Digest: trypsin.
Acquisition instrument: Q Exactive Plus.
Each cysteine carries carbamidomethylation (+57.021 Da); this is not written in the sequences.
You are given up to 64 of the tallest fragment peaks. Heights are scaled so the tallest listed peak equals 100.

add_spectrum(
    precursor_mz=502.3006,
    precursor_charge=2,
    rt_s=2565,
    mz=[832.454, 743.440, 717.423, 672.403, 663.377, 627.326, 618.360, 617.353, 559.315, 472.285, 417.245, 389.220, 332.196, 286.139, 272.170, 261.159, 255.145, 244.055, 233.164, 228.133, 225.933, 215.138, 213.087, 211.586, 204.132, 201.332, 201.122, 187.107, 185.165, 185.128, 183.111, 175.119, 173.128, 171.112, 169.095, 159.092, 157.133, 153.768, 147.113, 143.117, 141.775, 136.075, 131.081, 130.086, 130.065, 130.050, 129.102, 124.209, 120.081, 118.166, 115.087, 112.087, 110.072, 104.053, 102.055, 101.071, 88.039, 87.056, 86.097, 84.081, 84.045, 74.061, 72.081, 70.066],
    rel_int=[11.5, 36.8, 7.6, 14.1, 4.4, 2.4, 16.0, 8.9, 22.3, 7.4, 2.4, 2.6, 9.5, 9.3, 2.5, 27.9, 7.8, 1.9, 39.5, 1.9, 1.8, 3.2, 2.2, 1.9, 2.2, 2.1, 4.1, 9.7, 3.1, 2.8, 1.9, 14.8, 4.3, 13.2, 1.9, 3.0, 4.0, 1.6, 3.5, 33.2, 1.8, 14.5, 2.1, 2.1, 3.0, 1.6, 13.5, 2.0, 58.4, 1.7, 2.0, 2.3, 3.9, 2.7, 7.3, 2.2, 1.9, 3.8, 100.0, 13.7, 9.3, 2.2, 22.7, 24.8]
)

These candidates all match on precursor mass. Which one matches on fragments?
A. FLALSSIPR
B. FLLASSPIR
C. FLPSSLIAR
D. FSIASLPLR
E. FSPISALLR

Candidate A, FLALSSIPR. Matching the b and y ions to the spectrum gives 8 for A, 5 for B, 3 for C, 1 for D and 1 for E.

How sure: confident
Annotation: [(70.066, "immonium P"), (86.097, "immonium L/I"), (112.087, "immonium R-17"), (120.081, "immonium F"), (157.133, "internal LA-28"), (173.128, "internal LS-28"), (175.119, "y1"), (183.111, "internal LS-18"), (185.128, "internal LA"), (201.122, "internal LS"), (228.133, "y4-17^2"), (233.164, "a2"), (255.145, "y2-17"), (261.159, "b2"), (272.170, "y2"), (332.196, "b3"), (472.285, "y4"), (559.315, "y5"), (672.403, "y6"), (743.440, "y7")]